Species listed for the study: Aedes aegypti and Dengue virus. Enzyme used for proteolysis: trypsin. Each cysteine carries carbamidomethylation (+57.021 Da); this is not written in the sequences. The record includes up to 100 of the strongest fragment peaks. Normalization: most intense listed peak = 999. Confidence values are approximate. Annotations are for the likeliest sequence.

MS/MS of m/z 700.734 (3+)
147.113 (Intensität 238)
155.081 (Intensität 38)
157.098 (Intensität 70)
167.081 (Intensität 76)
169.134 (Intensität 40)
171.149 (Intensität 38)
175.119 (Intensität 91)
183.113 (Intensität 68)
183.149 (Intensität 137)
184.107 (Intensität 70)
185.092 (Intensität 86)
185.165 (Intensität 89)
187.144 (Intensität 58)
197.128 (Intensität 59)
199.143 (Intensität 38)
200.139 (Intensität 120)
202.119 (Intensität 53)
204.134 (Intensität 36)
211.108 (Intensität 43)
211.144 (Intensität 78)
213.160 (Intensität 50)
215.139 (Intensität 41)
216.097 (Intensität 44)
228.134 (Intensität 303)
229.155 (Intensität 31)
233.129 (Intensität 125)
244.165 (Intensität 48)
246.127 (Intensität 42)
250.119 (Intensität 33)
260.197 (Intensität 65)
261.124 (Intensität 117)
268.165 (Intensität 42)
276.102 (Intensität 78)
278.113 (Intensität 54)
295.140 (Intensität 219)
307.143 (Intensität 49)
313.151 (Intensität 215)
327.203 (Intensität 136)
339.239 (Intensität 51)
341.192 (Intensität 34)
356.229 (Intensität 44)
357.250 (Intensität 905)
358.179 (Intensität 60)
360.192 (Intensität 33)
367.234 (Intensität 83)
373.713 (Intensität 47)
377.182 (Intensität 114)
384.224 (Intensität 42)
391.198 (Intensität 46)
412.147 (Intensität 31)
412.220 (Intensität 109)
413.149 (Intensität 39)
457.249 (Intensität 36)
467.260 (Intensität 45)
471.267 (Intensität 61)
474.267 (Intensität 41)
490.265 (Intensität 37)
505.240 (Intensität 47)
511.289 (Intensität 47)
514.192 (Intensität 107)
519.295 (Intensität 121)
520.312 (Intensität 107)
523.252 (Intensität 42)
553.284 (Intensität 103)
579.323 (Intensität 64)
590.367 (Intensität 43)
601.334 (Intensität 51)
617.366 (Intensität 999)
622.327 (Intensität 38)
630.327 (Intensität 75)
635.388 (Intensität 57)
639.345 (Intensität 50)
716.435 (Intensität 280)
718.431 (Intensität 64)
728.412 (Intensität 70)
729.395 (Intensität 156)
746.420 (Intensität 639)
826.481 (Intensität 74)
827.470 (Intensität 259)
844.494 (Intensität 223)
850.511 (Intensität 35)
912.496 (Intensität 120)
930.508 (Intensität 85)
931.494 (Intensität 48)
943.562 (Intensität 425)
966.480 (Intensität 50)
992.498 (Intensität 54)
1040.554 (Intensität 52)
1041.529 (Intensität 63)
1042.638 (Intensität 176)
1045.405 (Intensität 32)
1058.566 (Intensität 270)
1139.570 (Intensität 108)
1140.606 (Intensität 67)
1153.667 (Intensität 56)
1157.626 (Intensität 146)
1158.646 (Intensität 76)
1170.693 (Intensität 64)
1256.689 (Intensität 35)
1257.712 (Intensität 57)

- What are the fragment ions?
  [(147.11, "y1"), (157.10, "int PS-CO"), (167.08, "int PS-H2O"), (169.13, "int VP-CO"), (171.15, "int VV-CO"), (183.15, "int PL-CO"), (185.09, "int PS"), (197.13, "int VP"), (199.14, "int VV"), (200.14, "int LN-CO"), (211.14, "int PL"), (216.10, "int SQ"), (228.13, "int LN"), (233.13, "int PY-CO"), (250.12, "int NY-CO"), (260.20, "y2"), (261.12, "int PY"), (278.11, "int NY"), (295.14, "int QPS-H2O"), (313.15, "int QPS"), (327.20, "int QVV"), (339.24, "y3-H2O"), (356.23, "b3"), (357.25, "y3"), (358.18, "int PYP"), (360.19, "int VPY"), (373.71, "b6^2"), (377.18, "int NYV"), (391.20, "int LNY"), (412.22, "int VQPS"), (457.25, "b8-NH3^2"), (490.27, "int LNYV"), (505.24, "int NYVQ"), (511.29, "int PSQVV"), (519.30, "b4"), (520.31, "y4"), (579.32, "b10^2"), (601.33, "b5-NH3"), (617.37, "y5"), (639.35, "int PSQVVQ"), (716.44, "y6"), (728.41, "b6-H2O"), (729.40, "b6-NH3"), (746.42, "b6"), (827.47, "y7-NH3"), (844.49, "y7"), (912.50, "b8-H2O"), (930.51, "b8"), (943.56, "y8"), (1040.55, "b9-H2O"), (1041.53, "b9-NH3"), (1042.64, "y9"), (1058.57, "b9"), (1140.61, "b10-NH3"), (1153.67, "y10-NH3"), (1157.63, "b10"), (1170.69, "y10"), (1256.69, "b11"), (1257.71, "y11")]

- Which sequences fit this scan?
  KLNYVQPSQVVQVPYPLK (99%)